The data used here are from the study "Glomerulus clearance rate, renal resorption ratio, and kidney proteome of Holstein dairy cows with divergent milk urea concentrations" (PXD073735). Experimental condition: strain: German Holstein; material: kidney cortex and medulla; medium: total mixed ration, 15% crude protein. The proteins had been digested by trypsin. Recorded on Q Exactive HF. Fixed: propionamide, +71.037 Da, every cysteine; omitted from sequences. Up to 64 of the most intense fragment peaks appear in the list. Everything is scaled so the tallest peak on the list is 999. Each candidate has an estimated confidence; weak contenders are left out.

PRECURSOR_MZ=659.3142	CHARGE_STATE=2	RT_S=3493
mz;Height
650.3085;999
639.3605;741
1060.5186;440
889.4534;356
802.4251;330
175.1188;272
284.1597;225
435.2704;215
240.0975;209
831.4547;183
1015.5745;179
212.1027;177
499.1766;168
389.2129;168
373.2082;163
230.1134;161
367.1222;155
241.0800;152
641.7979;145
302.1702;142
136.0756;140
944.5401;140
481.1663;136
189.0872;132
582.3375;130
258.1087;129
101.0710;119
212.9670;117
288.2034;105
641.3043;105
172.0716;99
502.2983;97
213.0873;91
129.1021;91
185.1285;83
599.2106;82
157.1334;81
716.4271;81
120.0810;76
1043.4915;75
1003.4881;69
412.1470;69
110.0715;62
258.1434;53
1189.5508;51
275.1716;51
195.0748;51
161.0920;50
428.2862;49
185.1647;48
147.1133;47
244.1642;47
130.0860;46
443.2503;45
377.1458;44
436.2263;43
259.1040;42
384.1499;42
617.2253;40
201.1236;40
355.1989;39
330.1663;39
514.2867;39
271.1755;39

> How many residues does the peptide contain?
A total of 11 residues.

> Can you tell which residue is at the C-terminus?
Arginine, R.

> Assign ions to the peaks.
101.0710 a1 | 120.0810 immonium F | 136.0756 immonium Y | 172.0716 internal-GN | 175.1188 y1 | 230.1134 a2 | 240.0975 b2-H2O | 241.0800 b2-NH3 | 258.1087 b2 | 259.1040 internal-GNS | 271.1755 y2-NH3 | 288.2034 y2 | 412.1470 b4-NH3 | 435.2704 y3 | 436.2263 y7-H2O²⁺ | 499.1766 b5-NH3 | 582.3375 y4 | 639.3605 y5 | 650.3085 precursor-H2O²⁺ | 802.4251 y6 | 889.4534 y7 | 1003.4881 y8 | 1043.4915 y9-NH3 | 1060.5186 y9 | 1189.5508 y10

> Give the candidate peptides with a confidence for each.
QEGNSYGFFLR
Confidence: 0.99
Runners-up: n/a
Probably mixed in: TSIAIDTIINQK (2+), giving 147.1133 y1 | 189.0872 b2 | 275.1716 y2 | 302.1702 b3 | 373.2082 b4 | 389.2129 y3 | 502.2983 y4 | 716.4271 y6 | 831.4547 y7 | 944.5401 y8 | 1015.5745 y9